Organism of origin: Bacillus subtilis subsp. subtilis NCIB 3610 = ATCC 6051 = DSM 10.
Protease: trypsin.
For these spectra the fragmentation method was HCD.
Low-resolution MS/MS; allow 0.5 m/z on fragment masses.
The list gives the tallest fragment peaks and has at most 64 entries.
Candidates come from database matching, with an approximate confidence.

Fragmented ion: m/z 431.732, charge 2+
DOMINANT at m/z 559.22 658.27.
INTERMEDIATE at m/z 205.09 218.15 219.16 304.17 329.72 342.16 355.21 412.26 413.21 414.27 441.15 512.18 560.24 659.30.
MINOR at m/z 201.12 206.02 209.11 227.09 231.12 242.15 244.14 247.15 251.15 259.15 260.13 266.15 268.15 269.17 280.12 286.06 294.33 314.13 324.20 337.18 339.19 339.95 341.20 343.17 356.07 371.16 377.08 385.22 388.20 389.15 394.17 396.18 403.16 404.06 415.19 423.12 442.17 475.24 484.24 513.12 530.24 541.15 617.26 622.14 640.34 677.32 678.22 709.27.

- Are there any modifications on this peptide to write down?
  Modifications to report: none.

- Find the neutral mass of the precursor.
  The value is 861.449 Da, the product of (m/z − 1.00728) and 2.

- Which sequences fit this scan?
  GFVFGHAK
Estimated confidence: 0.99

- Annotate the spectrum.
  y2-NH3 = 201.12; b2 = 205.09; y2 = 218.15; b3-H2O = 286.06; b3 = 304.17; y6^2+ = 329.72; y3-H2O = 337.18; y3 = 355.21; y3 13C = 356.07; y4 = 412.26; y5 = 559.22; y5 13C = 560.24; y6 = 658.27; y6 13C = 659.30

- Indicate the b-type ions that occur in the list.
  b2 and b3.

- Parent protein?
  Uncharacterized protein YcsD (ycsD, P42961), residues 104 to 111.

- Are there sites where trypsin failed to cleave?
  Missed sites: 0.